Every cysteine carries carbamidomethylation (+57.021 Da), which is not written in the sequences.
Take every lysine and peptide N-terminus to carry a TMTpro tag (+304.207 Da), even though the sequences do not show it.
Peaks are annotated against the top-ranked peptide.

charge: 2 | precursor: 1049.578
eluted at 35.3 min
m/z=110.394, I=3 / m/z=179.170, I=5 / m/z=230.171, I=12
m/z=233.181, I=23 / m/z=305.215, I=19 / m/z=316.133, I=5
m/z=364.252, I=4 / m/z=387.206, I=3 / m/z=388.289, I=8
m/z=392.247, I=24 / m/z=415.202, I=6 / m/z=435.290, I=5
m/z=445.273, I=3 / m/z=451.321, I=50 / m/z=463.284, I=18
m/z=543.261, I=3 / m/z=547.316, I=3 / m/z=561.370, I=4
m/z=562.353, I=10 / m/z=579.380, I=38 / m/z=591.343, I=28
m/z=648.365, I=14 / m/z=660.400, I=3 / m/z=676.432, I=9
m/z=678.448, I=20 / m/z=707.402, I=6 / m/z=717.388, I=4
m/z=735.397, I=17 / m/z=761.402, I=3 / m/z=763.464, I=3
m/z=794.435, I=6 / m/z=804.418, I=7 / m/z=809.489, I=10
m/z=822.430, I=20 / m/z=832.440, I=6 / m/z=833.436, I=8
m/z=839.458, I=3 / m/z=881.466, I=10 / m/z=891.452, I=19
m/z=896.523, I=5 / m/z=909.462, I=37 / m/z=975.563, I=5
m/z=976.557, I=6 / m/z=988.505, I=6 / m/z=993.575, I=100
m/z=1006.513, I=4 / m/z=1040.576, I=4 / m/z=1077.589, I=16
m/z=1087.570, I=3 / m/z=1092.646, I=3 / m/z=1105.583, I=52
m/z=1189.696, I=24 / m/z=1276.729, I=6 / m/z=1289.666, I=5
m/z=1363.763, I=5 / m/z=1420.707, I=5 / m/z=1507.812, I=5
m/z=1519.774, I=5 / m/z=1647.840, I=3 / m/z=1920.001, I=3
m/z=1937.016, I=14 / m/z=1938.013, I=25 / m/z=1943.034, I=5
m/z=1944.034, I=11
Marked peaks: tag ion (305.215) | internal PSM (316.133) | a1+ (364.252) | b1+ (392.247) | internal VPSM (415.202) | a2+ (435.290) | b2-H2O+ (445.273) | y1+ (451.321) | b2+ (463.284) | internal PSMVQ (543.261) | y2-H2O+ (561.370) | y2-NH3+ (562.353) | y2+ (579.380) | b3+ (591.343) | b4+ (648.365) | y3+ (678.448) | a5+ (707.402) | b5-H2O+ (717.388) | b5+ (735.397) | a6+ (794.435) | b6-H2O+ (804.418) | y4+ (809.489) | b6+ (822.430) | a7+ (881.466) | b7-H2O+ (891.452) | y5+ (896.523) | b7+ (909.462) | y6-H2O+ (975.563) | y6-NH3+ (976.557) | b8-H2O+ (988.505) | y6+ (993.575) | b8+ (1006.513) | parent-H2O++ (1040.576) | a9+ (1077.589) | b9-H2O+ (1087.570) | y7+ (1092.646) | b9+ (1105.583) | y8+ (1189.696) | y9+ (1276.729) | b11+ (1289.666) | y10+ (1363.763) | b12+ (1420.707) | y12+ (1507.812) | b13+ (1519.774) | b14+ (1647.840)
Putative IDs:
1. SAQGSSSPVPSMVQK (99%)
Modifications: only the fixed ones
Elemental formula: C77[13C]14H154N20[15N]4O29S
Monoisotopic mass: 2097.1385 Da
Intensity explained: 81%
Backbone bonds with an ion: 14 of 14
Protein: Nuclear pore complex protein Nup214 (NUP214, P35658)
Stretches of unproven order: none

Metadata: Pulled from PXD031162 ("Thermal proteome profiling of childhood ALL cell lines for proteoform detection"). Sample from Homo sapiens. Experimental condition: material: cells; health: childhood B cell precursor acute lymphoblastic leukemia; extract: soluble protein after heat treatment; fraction: 56. The sample was digested using trypsin. Spectra from Q Exactive HF, fragmentation method HCD.